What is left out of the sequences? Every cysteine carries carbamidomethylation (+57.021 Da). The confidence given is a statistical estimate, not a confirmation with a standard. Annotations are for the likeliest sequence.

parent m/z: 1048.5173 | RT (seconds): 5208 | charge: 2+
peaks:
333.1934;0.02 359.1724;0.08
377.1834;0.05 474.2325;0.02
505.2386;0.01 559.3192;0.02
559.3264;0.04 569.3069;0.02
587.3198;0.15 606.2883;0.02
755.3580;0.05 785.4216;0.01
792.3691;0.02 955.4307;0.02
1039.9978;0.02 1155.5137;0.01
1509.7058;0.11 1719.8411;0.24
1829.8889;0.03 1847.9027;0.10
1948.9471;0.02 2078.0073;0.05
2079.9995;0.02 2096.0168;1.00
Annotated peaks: 333.1934 y2, 359.1724 b3-H2O, 377.1834 b3, 474.2325 b4, 505.2386 y4, 559.3264 a5, 569.3069 b5-H2O, 587.3198 b5, 606.2883 y5, 755.3580 y13++, 785.4216 b7, 792.3691 y6, 955.4307 y7, 1039.9978 parent-NH3++, 1155.5137 y9, 1509.7058 y13, 1719.8411 y15, 1829.8889 y16-H2O, 1847.9027 y16, 1948.9471 y17, 2096.0168 parent
Likeliest peptide: FTQPLPTGVEAYWTGDWK, confident
Molecular formula: C100H138N22O28
Monoisotopic mass: 2095.0051 Da
Explained intensity: 96%
Source protein: Uncharacterized protein (A0A6M4B741)
Position in protein: 410-427
Residues the ladder does not order: P6-T7, G8-V9, E10-A11, G15-D16, W17-K18

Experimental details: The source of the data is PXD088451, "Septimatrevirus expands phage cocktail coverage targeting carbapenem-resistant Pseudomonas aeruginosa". Protein digestion was performed with trypsin. Mass spectrometer used: timsTOF HT.